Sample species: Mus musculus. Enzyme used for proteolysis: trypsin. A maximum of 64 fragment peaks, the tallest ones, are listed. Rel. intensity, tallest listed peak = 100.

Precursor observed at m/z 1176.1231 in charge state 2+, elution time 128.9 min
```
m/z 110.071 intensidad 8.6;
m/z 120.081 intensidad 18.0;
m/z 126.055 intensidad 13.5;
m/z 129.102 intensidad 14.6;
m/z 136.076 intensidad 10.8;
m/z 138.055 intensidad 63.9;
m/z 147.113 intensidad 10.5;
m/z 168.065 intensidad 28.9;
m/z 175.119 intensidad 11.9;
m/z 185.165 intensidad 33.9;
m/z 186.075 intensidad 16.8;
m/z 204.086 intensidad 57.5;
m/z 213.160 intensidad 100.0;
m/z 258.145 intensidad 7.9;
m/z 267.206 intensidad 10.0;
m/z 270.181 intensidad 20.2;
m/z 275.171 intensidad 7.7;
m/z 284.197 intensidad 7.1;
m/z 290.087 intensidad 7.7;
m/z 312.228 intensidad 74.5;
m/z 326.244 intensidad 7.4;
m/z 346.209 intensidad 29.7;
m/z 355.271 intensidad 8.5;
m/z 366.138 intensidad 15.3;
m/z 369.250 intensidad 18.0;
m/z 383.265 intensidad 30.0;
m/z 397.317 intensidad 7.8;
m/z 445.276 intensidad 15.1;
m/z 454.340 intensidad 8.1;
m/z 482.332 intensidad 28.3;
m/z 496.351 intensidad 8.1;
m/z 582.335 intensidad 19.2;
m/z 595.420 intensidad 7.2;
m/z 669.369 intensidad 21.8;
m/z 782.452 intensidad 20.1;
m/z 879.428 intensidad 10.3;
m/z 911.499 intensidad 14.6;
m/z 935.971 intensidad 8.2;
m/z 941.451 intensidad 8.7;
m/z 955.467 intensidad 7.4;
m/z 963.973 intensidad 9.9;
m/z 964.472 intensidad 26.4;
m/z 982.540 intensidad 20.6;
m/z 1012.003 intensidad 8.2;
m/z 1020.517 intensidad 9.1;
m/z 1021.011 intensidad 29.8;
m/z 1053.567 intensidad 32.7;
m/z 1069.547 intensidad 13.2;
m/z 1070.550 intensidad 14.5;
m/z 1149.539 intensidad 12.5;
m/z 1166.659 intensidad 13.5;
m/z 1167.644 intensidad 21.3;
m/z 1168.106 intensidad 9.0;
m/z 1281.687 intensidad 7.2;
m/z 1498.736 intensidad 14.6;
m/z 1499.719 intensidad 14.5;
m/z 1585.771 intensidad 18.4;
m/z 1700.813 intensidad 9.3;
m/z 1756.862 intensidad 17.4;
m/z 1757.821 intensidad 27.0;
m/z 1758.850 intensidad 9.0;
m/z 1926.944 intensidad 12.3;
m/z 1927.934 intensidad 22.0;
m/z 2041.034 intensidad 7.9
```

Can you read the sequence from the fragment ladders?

The precursor ion at m/z 1176.1231 carries charge 2+, so its neutral mass is 2350.232 Da.

The y series goes from the C-terminus, and its starting value is water plus a proton (19.018):
y1 147.113: +128.095 = K
y2 275.171: +128.058 = Q
y3 346.209: +71.038 = A
y4 445.276: +99.067 = V
y5 582.335: +137.059 = H
y6 669.369: +87.034 = S
y7 782.452: +113.083 = L/I
y8 911.499: +129.047 = E
y9 982.540: +71.041 = A
y10 1053.567: +71.027 = A
y11 1166.659: +113.092 = L/I
y12 1281.687: +115.028 = D
y14 1498.736: +217.049 = a mass that would fit C(+57.02) + G
y15 1585.771: +87.035 = S
y(n) 1926.944: +341.173 = an unread stretch
End of the y ladder to MH+: 424.29 = an unread stretch

b series, N-terminal residue first, counted from a proton (1.007):
b2 213.160: +212.153 = a mass that would fit L/I + V
b3 312.228: +99.068 = V
b5 482.332: +170.104 = a mass that would fit A + V, or G + L/I
b6 595.420: +113.088 = L/I
b(n) 1070.550: +475.130 = an unread stretch

Joining the ladders at b 312.228 and y 1926.944: 113.07 = L/I
Joining the ladders at b 482.332 and y 1926.944: 57.03 = G
Joining the ladders at b 595.420 and y 1585.771: 171.06 = a mass that would fit G + N

That gives [gap 212.153]VLGL[gap 171.06]S[gap 217.049]DLAAELSHVAQK; these steps do not settle the rest. Leu and Ile weigh the same, so both are written L.

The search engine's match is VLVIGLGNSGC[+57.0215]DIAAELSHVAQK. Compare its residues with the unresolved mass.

212.153 Da is VL, whose residues add up to 212.152.
171.06 Da is GN, whose residues add up to 171.064.
217.049 Da is GC[+57.0215], whose residues add up to 217.052.
The whole peptide comes to 2350.231 Da, against 2350.232 measured.

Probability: 0.99
Peak identities: 110.07 Imm-H; 129.10 y1-H2O+; 147.11 y1+; 185.17 a2+; 213.16 b2+; 258.15 y2-NH3+; 270.18 VIG internal; 275.17 y2+; 284.20 IGL internal; 312.23 b3+; 326.24 LVI internal; 346.21 y3+; 383.27 LVIG internal; 445.28 y4+; 454.34 a5+; 482.33 b5+; 582.34 y5+; 595.42 b6+; 669.37 y6+; 782.45 y7+; 911.50 y8+; 955.47 y19-NH3++; 963.97 y19++; 982.54 y9+; 1012.00 y20-NH3++; 1020.52 y20++; 1053.57 y10+; 1070.55 b11+; 1166.66 y11+; 1281.69 y12+; 1498.74 y14+; 1585.77 y15+; 1756.86 y17+; 1926.94 y19+; 1927.93 y19+ 13C